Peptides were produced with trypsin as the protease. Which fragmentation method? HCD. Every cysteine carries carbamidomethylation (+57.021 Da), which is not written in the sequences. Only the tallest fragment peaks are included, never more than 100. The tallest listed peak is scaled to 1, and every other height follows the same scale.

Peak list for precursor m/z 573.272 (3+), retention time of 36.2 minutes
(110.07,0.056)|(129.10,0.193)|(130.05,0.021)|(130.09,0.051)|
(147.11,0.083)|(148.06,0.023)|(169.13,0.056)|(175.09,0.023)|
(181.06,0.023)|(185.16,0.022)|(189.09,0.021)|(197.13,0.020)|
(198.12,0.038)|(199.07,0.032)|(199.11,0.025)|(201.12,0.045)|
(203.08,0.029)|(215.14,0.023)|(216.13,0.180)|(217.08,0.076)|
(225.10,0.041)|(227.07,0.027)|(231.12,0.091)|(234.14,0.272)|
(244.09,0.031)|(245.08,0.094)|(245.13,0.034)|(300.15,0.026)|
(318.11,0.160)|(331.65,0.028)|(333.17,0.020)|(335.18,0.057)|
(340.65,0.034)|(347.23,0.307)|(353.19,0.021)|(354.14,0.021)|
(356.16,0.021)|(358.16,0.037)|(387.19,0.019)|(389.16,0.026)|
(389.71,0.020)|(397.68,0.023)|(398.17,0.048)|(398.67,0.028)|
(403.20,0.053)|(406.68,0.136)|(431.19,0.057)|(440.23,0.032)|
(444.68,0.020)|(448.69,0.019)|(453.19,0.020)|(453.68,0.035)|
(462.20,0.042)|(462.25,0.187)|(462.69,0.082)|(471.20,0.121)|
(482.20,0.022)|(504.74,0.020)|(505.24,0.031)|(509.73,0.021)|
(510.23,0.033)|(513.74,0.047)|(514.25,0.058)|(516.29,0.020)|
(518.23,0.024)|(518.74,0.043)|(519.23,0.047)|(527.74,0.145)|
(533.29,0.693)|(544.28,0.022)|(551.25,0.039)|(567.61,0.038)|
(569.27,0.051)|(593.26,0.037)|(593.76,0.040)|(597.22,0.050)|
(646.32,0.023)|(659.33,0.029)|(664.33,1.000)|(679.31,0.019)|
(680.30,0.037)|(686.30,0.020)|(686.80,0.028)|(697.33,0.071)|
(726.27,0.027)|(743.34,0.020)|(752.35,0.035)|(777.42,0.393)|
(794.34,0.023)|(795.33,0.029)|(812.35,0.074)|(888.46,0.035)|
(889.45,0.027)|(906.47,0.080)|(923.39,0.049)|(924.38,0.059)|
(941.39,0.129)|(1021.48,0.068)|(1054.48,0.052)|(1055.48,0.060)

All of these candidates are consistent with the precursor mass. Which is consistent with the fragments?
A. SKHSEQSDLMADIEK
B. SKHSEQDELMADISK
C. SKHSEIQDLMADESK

The answer is SKHSEQDELMADISK, option B. Count of matched b and y ions: 7 for A, 21 for B and 9 for C.

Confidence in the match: 0.99
Explained peaks:
- y6, 664.33
- y5, 533.29
- y7, 777.42
- y3, 347.23
- y2, 234.14
- y1-H2O, 129.10
- y4, 462.25
- b2, 216.13
- internal MAD, 318.11
- b9^2, 527.74
- b7^2, 406.68
- b8, 941.39
- b8^2, 471.20
- internal DE, 245.08
- y1, 147.11
- b8-NH3^2, 462.69
- internal SE, 217.08
- b7, 812.35
- b6, 697.33
- y9, 1021.48
- b9+i, 1055.48
- internal LMAD, 431.19
- b3-H2O, 335.18
- imm(H), 110.07
- b9, 1054.48
- y1-NH3, 130.09
- b5, 569.27
- b8-H2O, 923.39
- b9-NH3^2, 519.23
- internal IS, 201.12
- b9-H2O^2, 518.74
- b8-H2O^2, 462.20
- internal HS, 225.10
- b10^2+i, 593.76
- b5-H2O, 551.25
- b2-H2O, 198.12
- b10^2, 593.26
- internal DEL, 358.16
- b6-NH3, 680.30
- internal LM, 245.13
- b6-NH3^2, 340.65
- b4, 440.23
- internal SE-H2O, 199.07
- internal QD, 244.09
- b7-NH3, 795.33
- internal MA, 203.08
- b12^2+i, 686.80
- internal DE-H2O, 227.07
- internal ADI, 300.15
- b2-NH3, 199.11
- internal MA-CO, 175.09
- y6-H2O, 646.32
- b7-H2O, 794.34
- b7-H2O^2, 397.68
- internal HSEQ, 482.20
- internal HSE, 354.14
- internal SE-CO, 189.09
- b3, 353.19
- b12^2, 686.30
- b6-H2O, 679.31
- internal ADIS, 387.19